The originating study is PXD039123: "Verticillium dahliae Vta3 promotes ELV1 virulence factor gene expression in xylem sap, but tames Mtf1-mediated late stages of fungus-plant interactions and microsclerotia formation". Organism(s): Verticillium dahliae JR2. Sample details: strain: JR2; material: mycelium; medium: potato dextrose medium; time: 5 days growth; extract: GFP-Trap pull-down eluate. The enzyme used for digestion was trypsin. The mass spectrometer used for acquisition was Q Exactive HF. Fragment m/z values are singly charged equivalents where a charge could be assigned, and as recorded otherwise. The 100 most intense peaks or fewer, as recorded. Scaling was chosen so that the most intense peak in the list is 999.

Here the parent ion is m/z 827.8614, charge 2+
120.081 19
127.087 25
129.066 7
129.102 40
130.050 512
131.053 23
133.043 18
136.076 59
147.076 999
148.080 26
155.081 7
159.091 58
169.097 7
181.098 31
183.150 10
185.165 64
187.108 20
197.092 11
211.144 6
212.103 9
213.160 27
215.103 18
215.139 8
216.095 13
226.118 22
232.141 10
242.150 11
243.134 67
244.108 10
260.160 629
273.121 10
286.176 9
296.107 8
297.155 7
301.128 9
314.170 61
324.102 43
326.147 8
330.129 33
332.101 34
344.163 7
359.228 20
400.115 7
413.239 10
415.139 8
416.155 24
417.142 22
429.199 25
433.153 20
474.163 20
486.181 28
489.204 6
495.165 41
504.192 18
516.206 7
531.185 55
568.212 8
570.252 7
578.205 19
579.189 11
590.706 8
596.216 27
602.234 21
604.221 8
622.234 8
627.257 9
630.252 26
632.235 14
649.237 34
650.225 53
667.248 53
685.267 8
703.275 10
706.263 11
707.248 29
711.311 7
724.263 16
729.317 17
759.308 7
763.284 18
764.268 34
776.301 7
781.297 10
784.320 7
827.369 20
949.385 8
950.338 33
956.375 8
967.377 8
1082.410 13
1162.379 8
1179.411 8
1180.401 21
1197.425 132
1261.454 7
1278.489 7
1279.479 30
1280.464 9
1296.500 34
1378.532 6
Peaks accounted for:
- 147.08: y1
- 260.16: y2
- 359.23: y3
- 324.10: b2
- 495.17: b4
- 596.22: b5
- 667.25: b6
- 781.30: b8
- 967.38: b9
- 1082.41: b10
- 1197.43: b11
- 1296.50: b12
- 129.07: y1-H2O
- 130.05: y1-NH3
- 242.15: y2-H2O
- 243.13: y2-NH3
- 578.21: b5-H2O
- 579.19: b5-NH3
- 649.24: b6-H2O
- 650.23: b6-NH3
- 706.26: b7-H2O
- 707.25: b7-NH3
- 763.28: b8-H2O
- 764.27: b8-NH3
- 950.34: b9-NH3
- 1179.41: b11-H2O
- 1180.40: b11-NH3
- 1278.49: b12-H2O
- 1279.48: b12-NH3
- 1378.53: b13-NH3
- 296.11: a2
- 185.17: int VI-CO
- 187.11: int DV-CO
- 213.16: int VI
- 215.10: int DV
- 244.11: int GW
- 273.12: int GNT
- 301.13: int GGW
- 314.17: int DVV
- 330.13: int DDV
- 332.10: int C[Carbamidomethyl]GN
- 416.16: int GGWD
- 417.14: int WDD
- 429.20: int DDVV
- 433.15: int C[Carbamidomethyl]GNT
- 474.16: int GWDD
- 516.21: int WDDV
- 133.04: immonium C(cam)
- 136.08: immonium Y
- 159.09: immonium W
- 131.05: y1-NH3 M+1
- 148.08: y1 M+1
Leading candidate: YC[Carbamidomethyl]GNTAGGWDDVVIQ 99%
Mods: carbamidomethylation on C2
Theoretical neutral mass: 1653.7093 Da
Precursor mass error: -0.6 ppm
Share of listed intensity explained: 85%
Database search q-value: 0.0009
Cleavage: one end was not made by the enzyme
Residues the ladder does not order: Y1-C2, G3-N4